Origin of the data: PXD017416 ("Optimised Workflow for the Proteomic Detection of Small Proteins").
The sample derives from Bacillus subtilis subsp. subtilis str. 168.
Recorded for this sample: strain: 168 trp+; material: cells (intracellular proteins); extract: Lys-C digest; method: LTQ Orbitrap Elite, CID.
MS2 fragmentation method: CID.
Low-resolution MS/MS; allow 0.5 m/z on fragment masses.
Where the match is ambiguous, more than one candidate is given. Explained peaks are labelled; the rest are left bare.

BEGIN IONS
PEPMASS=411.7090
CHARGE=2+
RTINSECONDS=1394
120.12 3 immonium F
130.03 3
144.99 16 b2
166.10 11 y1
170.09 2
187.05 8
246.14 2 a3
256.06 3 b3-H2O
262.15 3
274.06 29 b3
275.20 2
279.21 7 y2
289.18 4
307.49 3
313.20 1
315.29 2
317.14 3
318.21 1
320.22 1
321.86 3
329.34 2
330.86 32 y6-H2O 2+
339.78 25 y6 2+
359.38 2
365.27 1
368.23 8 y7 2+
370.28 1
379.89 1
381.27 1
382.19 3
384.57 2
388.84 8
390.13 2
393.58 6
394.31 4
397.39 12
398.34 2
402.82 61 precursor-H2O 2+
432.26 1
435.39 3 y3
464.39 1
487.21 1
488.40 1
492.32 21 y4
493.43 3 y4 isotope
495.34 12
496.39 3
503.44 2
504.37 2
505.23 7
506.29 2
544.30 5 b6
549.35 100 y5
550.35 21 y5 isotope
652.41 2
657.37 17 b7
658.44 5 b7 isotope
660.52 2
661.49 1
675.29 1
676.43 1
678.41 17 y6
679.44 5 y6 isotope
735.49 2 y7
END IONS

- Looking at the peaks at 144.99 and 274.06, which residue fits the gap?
  Measured gap 129.07 versus residue mass 129.04: a match to glutamate (E).

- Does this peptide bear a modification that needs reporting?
  The answer is no.

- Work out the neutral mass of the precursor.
  Result 821.403 Da; calc: (m/z − 1.00728) × 2.

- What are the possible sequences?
  1) SGEGGRLF (confidence 99%)

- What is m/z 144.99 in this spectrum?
  m/z 144.99 is due to b2, that is, the first 2 residues (SG), charge 1+.

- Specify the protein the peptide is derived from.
  Large ribosomal subunit protein bL9 (rplI, P37437), residues 83 to 90.